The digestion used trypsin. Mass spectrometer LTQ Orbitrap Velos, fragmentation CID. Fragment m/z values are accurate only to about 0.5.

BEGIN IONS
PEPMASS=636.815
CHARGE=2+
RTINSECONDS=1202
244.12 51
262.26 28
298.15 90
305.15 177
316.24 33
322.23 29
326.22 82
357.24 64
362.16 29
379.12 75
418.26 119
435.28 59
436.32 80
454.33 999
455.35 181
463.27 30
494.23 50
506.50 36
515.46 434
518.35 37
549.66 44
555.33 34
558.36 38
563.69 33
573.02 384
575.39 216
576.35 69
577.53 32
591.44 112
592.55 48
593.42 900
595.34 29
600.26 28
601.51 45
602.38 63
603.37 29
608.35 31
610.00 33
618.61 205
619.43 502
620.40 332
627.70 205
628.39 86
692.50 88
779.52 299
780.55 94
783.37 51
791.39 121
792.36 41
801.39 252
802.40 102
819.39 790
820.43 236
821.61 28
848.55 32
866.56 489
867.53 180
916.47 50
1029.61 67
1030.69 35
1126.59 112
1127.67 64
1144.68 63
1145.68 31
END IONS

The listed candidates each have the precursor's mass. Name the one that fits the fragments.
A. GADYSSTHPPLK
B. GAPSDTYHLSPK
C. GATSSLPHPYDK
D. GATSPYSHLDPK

A, sequence GADYSSTHPPLK.

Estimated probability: 99%
Identified fragments: b3 = 244.12, y3 = 357.24, y4-H2O = 436.32, y4 = 454.33, y4 isotope = 455.35, b5 = 494.23, y9++ = 515.46, y10++ = 573.02, y5 = 591.44, y5 isotope = 592.55, y11++ = 608.35, precursor-H2O++ = 627.70, y6 = 692.50, y7 = 779.52, y7 isotope = 780.55, a8 = 791.39, b8-H2O = 801.39, b8-H2O isotope = 802.40, b8 = 819.39, b8 isotope = 820.43, y8-H2O = 848.55, y8 = 866.56, y8 isotope = 867.53, b9 = 916.47, y9 = 1029.61, y9 isotope = 1030.69, b11 = 1126.59, y10 = 1144.68, y10 isotope = 1145.68